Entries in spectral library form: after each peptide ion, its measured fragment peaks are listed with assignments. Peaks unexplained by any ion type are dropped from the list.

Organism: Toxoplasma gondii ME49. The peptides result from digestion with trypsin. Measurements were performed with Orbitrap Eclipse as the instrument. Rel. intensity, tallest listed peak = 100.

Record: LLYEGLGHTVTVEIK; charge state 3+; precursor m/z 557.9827
110.071 6 immonium H
129.102 19 y1-H2O
130.086 16 y1-NH3
136.076 44 immonium Y
147.113 27 y1
199.181 100 a2
201.124 7 int(TV)
227.176 31 b2
249.160 16 int(LY-CO)
260.197 38 y2
265.119 18 int(YE-CO)
277.155 6 int(LY)
293.114 15 int(YE)
350.136 19 int(YEG)
371.231 8 y3-H2O
389.240 6 y3
463.772 6 y8^2
483.275 6 y9-H2O^2
492.278 11 y9^2
548.820 5 y10^2
568.328 9 y11-H2O^2
577.332 44 y11^2
589.355 14 y5
632.849 21 y12-H2O^2
641.855 32 y12^2
688.424 10 y6
714.380 19 y13-H2O^2
723.386 95 y13^2
779.928 23 y14^2
789.472 24 y7
926.529 15 y8
983.549 33 y9
1153.651 15 y11
1282.689 6 y12
Est. probability: 99%

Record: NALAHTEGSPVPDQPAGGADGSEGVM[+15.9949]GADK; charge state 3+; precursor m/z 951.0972
110.071 7 immonium H
129.102 4 y1-H2O
141.102 8 int(PA-CO)
169.097 7 int(PA)
213.088 25 int(PD)
226.117 6 int(QP)
283.139 6 int(PAGG)
341.146 55 int(PDQ)
390.201 12 y4
432.208 7 b9-H2O^2
469.204 9 int(PAGGAD)
473.233 11 y5-CH4SO
507.268 19 b5
537.236 16 y5
608.315 18 b6
629.323 15 y7-CH4SO
685.814 13 y16-CH4SO^2
693.331 19 y7
717.816 26 y16^2
737.358 17 b7
772.832 8 y17-H2O^2
794.377 12 b8
845.399 10 y9-CH4SO
863.401 35 b9-H2O
881.412 40 b9
887.883 9 y19^2
902.417 21 y10-CH4SO
909.394 8 y9
960.450 13 b10-H2O
966.413 23 y10
978.467 7 b10
1017.447 11 y11-CH4SO
1049.534 21 a11
1059.519 20 b11-H2O
1077.535 100 b11
1081.457 11 y11
1145.509 12 y13-CH4SO
1152.469 8 y12
1202.527 22 y14-CH4SO
1266.528 31 y14
1271.606 8 b13-H2O
1289.615 12 b13
1337.560 13 y15
1370.618 35 y16-CH4SO
1416.623 9 y16-H2O
1417.667 20 b14
1434.622 52 y16
Est. probability: 99%

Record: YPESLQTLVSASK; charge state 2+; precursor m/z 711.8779
129.102 18 y1-H2O
136.075 44 immonium Y
199.108 19 int(PE-CO)
227.103 34 int(PE)
233.130 25 a2
261.123 15 b2
314.136 19 int(PES)
392.216 48 y4
491.284 21 y5
555.283 26 int(PESLQ)
621.336 30 y12-H2O^2
630.349 100 y12^2
705.417 37 y7
833.476 40 y8
946.558 35 y9
1033.591 68 y10
1162.631 53 y11
Est. probability: 99%

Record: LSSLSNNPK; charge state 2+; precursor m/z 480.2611
84.080 42 immonium K-NH3
86.096 100 immonium L/I
101.107 6 immonium K
129.102 43 y1-H2O
130.086 8 y1-NH3
147.113 12 y1
173.128 44 a2
183.113 14 b2-H2O
201.124 25 b2
244.166 17 y2
270.145 10 b3-H2O
288.155 4 b3
341.183 6 y3-NH3
358.209 6 y3
371.199 25 y7-H2O^2
455.225 4 y4-NH3
472.256 8 y4
542.259 5 y5-NH3
559.285 46 y5
672.371 18 y6
759.404 69 y7
828.420 8 y8-H2O
829.411 6 y8-NH3
846.434 56 y8
Est. probability: 99%